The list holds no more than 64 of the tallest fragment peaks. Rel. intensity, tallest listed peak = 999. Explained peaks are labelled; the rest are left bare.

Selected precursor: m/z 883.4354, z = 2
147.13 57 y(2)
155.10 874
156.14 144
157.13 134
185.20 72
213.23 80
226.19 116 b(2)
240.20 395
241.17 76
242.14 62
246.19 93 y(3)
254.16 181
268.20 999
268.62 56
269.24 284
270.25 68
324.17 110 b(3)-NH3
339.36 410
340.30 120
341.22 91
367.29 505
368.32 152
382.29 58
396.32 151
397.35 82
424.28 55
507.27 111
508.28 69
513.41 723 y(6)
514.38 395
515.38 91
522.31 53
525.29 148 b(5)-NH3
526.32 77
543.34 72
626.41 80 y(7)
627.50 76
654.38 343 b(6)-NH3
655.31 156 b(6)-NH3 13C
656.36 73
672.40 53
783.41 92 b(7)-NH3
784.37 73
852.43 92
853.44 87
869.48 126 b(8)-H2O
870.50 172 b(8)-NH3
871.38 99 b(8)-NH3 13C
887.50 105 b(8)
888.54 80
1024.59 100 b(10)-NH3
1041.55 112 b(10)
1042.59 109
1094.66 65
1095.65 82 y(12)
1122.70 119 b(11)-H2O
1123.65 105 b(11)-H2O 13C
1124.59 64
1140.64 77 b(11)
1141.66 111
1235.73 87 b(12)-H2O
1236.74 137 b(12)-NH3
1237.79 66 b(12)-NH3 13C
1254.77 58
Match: QPDSNEESPGVIPGIVGA, secure, 99%
Matched intensity: 33% | Cleavages seen: 8 of 17 | Neutral mass: 1764.856 Da | Cleavage: one end was not made by the enzyme | Residues whose order the peaks leave open: Q1-P2, D3-E6, E7-S8, P9-G10, P13-I15, G17-A18

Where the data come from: Digestion: trypsin. Fragmentation | HCD. Fragment m/z values are accurate only to about 0.5.